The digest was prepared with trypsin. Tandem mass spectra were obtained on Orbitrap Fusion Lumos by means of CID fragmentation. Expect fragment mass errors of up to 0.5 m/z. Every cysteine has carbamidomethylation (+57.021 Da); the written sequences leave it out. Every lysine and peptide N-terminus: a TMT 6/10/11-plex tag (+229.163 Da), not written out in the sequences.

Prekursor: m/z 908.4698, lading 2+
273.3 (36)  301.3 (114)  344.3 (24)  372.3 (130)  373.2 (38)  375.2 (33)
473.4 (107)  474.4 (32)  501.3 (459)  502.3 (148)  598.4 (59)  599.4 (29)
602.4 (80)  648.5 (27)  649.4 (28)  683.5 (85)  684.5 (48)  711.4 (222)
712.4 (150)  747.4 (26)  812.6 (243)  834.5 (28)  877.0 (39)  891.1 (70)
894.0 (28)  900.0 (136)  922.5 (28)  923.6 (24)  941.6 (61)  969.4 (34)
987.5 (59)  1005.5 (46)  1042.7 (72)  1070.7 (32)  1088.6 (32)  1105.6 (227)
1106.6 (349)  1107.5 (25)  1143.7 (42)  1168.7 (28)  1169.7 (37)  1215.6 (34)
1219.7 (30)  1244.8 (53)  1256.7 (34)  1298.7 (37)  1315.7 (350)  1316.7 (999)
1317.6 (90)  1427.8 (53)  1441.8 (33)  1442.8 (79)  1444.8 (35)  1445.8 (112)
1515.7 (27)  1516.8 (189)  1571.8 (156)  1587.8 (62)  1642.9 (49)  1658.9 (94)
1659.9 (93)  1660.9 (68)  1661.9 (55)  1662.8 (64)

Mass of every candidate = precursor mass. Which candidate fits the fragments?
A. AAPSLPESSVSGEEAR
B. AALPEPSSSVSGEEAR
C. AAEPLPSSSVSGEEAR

It's C: AAEPLPSSSVSGEEAR. b and y ions matched in the spectrum: 10 for A, 12 for B and 15 for C.

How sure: very high
Identified fragments: 273.3: a1, 301.3: b1, 344.3: a2, 372.3: b2, 373.2: b2 isotope, 375.2: y3, 473.4: a3, 501.3: b3, 502.3: b3 isotope, 598.4: b4, 599.4: b4 isotope, 648.5: y6, 683.5: a5, 711.4: b5, 747.4: y7, 834.5: y8, 1088.6: y11-17, 1105.6: y11, 1168.7: b10, 1298.7: y13-17, 1315.7: y13, 1427.8: y14-17, 1441.8: b13, 1444.8: y14, 1515.7: y15